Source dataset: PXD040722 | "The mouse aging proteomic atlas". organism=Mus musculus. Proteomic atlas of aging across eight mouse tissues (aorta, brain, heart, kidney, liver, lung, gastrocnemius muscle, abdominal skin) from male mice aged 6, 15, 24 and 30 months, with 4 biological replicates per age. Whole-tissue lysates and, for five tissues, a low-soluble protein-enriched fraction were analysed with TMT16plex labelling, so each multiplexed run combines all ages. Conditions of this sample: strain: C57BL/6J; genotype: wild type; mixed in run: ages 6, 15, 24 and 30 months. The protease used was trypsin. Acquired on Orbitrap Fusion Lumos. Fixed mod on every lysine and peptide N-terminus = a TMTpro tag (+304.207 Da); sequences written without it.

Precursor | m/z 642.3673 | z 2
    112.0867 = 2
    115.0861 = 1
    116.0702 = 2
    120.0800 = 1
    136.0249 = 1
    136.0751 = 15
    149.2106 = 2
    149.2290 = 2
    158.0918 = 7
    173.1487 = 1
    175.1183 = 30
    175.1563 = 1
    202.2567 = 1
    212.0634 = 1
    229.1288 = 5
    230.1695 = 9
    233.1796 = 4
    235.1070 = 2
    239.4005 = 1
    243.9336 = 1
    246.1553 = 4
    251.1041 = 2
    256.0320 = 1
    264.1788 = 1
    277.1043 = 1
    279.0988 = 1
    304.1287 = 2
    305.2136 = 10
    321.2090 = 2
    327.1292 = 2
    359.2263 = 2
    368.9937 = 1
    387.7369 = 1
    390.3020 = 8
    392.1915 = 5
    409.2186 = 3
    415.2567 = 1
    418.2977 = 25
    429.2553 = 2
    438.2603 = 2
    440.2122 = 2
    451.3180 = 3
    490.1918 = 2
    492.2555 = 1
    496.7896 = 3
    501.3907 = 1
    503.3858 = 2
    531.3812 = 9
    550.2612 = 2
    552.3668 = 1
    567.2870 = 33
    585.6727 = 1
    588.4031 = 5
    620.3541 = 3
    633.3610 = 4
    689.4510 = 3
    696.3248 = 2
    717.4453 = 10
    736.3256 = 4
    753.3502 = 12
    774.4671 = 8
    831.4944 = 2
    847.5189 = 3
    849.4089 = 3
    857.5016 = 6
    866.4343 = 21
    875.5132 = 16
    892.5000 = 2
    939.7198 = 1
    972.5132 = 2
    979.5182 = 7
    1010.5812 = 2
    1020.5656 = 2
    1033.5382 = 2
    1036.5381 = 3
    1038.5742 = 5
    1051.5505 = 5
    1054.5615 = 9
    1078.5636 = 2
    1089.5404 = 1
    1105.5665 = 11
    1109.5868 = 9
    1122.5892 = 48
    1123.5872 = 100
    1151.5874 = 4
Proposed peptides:
- LLGEGTYAR | very high
PTMs: only the fixed ones
Mass error: -0.4 ppm
Intensity explained: 49%
Cleavages seen: 8 of 8
Protein's organism: Mus musculus
Measured neutral mass: 1282.720 Da
Cleavage: one end was not made by the enzyme
Residues whose order the peaks leave open: none
Fragment ions: 567.2870 y5 | 175.1183 y1 | 418.2977 b1 | 866.4343 y8 | 875.5132 b6 | 136.0751 imm. Y | 753.3502 y7 | 717.4453 b4 | 305.2136 tag ion | 531.3812 b2 | 390.3020 a1 | 774.4671 b5 | 158.0918 y1-NH3 | 857.5016 b6-H2O | 1038.5742 b7 | 229.1288 y2-NH3 | 588.4031 b3 | 392.1915 y3-NH3 | 633.3610 p-H2O++ | 246.1553 y2 | 736.3256 y7-NH3 | 409.2186 y3 | 847.5189 a6 | 849.4089 y8-NH3 | 689.4510 a4 | 235.1070 internal-YA | 550.2612 y5-NH3 | 1020.5656 b7-H2O | 696.3248 y6 | 112.0867 imm. R-NH3 | 1010.5812 a7 | 503.3858 a2 | 492.2555 y4-H2O